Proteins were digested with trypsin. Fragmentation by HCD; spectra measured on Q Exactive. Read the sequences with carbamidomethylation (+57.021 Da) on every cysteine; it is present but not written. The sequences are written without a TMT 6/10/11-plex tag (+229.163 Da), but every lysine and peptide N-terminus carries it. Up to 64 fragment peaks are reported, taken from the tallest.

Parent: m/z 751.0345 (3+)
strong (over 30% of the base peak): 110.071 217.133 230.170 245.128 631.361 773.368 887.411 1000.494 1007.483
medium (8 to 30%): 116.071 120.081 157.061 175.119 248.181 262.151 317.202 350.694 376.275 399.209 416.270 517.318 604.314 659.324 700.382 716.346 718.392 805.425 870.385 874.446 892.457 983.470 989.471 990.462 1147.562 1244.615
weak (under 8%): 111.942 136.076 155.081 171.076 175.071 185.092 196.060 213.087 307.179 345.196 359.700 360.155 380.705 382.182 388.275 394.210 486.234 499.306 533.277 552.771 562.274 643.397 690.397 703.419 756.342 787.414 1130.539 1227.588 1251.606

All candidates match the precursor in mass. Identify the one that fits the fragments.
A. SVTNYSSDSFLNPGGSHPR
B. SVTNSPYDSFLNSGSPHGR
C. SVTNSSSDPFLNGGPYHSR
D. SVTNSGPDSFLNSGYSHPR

Option C. In terms of matched b and y ions, the counts are 6 for A, 6 for B, 20 for C and 9 for D.

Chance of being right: 99%
Explained peaks:
| m/z | ion |
|---|---|
| 110.071 | immonium H |
| 120.081 | immonium F |
| 136.076 | immonium Y |
| 155.081 | int(GP) |
| 157.061 | int(SS-H2O) |
| 175.071 | int(SS) |
| 175.119 | y_1 |
| 185.092 | int(DP-CO) |
| 213.087 | int(DP) |
| 217.133 | int(PF-CO) |
| 230.170 | intact tag |
| 245.128 | int(PF) |
| 262.151 | y_2 |
| 317.202 | b_1 |
| 360.155 | int(DPF) |
| 382.182 | y_3-NH3 |
| 388.275 | a_2 |
| 399.209 | y_3 |
| 416.270 | b_2 |
| 499.306 | b_3-H2O |
| 517.318 | b_3 |
| 562.274 | y_4 |
| 631.361 | b_4 |
| 659.324 | y_5 |
| 690.397 | a_5 |
| 700.382 | b_5-H2O |
| 716.346 | y_6 |
| 718.392 | b_5 |
| 756.342 | y_7-NH3 |
| 773.368 | y_7 |
| 787.414 | b_6-H2O |
| 805.425 | b_6 |
| 870.385 | y_8-NH3 |
| 874.446 | b_7-H2O |
| 887.411 | y_8 |
| 892.457 | b_7 |
| 983.470 | y_9-NH3 |
| 989.471 | b_8-H2O |
| 990.462 | b_8-NH3 |
| 1000.494 | y_9 |
| 1007.483 | b_8 |
| 1130.539 | y_10-NH3 |
| 1147.562 | y_10 |
| 1227.588 | y_11-NH3 |
| 1244.615 | y_11 |
| 1251.606 | b_10 |